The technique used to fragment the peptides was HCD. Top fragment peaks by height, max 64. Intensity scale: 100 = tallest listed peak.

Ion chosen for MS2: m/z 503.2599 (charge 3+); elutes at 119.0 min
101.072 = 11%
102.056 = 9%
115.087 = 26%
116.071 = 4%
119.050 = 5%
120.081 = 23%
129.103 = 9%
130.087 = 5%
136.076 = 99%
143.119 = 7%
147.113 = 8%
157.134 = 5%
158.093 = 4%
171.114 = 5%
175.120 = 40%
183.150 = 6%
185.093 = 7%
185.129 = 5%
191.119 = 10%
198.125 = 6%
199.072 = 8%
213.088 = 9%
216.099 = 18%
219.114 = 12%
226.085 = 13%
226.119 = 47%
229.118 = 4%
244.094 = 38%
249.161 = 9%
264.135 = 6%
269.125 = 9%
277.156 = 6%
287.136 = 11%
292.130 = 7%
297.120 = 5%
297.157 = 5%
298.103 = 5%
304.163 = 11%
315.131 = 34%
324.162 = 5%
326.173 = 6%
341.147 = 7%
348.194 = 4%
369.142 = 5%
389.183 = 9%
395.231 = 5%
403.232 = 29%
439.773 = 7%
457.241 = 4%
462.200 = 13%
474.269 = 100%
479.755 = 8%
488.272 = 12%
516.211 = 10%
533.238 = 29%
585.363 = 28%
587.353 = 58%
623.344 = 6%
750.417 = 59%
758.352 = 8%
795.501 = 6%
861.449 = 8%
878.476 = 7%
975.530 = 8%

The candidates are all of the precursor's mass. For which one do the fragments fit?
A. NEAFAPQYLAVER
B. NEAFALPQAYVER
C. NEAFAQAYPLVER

NEAFAPQYLAVER, labeled A. How many b and y ions does each candidate match? 14 for A, 9 for B and 9 for C.

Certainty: confident
Annotated peaks:
- y1, 175.12
- y2, 304.16
- y3, 403.23
- y4, 474.27
- y5, 587.35
- y6, 750.42
- y7, 878.48
- y8, 975.53
- y8 2+, 488.27
- b2, 244.09
- b3, 315.13
- b4, 462.20
- b5, 533.24
- b7, 758.35
- y1-NH3, 158.09
- y4-NH3, 457.24
- y7-NH3, 861.45
- y8-NH3 2+, 479.76
- b2-H2O, 226.09
- b3-H2O, 297.12
- b3-NH3, 298.10
- b5-NH3, 516.21
- a2, 216.10
- a3, 287.14
- internal-AV-CO, 143.12
- internal-LA-CO, 157.13
- internal-AV, 171.11
- internal-LA, 185.13
- internal-AF-CO, 191.12
- internal-PQ-CO, 198.13
- internal-AF, 219.11
- internal-PQ, 226.12
- internal-VE, 229.12
- internal-YL-CO, 249.16
- internal-QY-CO, 264.14
- internal-YL, 277.16
- internal-QY, 292.13
- internal-APQ, 297.16
- internal-YLA, 348.19
- internal-PQY, 389.18
- immonium Q, 101.07
- immonium E, 102.06
- immonium F, 120.08
- immonium Y, 136.08